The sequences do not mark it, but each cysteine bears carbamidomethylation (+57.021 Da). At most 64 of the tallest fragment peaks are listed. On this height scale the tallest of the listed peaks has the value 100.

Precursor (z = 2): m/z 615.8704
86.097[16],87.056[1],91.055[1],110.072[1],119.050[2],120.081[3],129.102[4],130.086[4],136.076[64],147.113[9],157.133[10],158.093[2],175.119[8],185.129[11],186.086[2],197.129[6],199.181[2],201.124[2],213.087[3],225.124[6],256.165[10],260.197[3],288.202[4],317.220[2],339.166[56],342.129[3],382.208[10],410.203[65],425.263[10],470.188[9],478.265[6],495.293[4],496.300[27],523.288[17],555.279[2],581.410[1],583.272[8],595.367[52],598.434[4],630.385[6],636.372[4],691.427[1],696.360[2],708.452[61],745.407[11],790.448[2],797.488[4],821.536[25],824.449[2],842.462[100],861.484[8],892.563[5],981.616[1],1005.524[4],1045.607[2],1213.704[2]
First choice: [-17.0265]-QLNALIVAHLR
Confidence in the match: high
Molecular formula: C56H95N17O14
Theoretical neutral mass: 1229.7244 Da
Matched intensity: 58%
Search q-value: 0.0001
Measured neutral mass: 1229.726 Da
Order not fixed by the main ion series: Q1-L2
Peak assignments:
Imm-L/I: 86.097
Imm-N: 87.056
Imm-H: 110.072
int AL-28: 157.133
y1-17: 158.093
y1: 175.119
int AL: 185.129
int NA: 186.086
a2: 197.129
b2: 225.124
y2: 288.202
b3: 339.166
a4: 382.208
b4: 410.203
y3: 425.263
y9-17^2+: 495.293
y4: 496.300
b5: 523.288
y5: 595.367
b6: 636.372
y6-17: 691.427
y6: 708.452
y7: 821.536

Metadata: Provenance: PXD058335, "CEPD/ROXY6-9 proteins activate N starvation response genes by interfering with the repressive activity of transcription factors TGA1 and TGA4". Organism(s): Arabidopsis thaliana. Experimental condition: strain: Col-0; material: root; treatment: biotin 150 µM, 1 h; extract: streptavidin pull-down of biotinylated proteins. Digest: trypsin. The spectra were recorded on Q Exactive HF. The peak lists were processed by MaxQuant, which moves fragments of known charge to their 1+ m/z.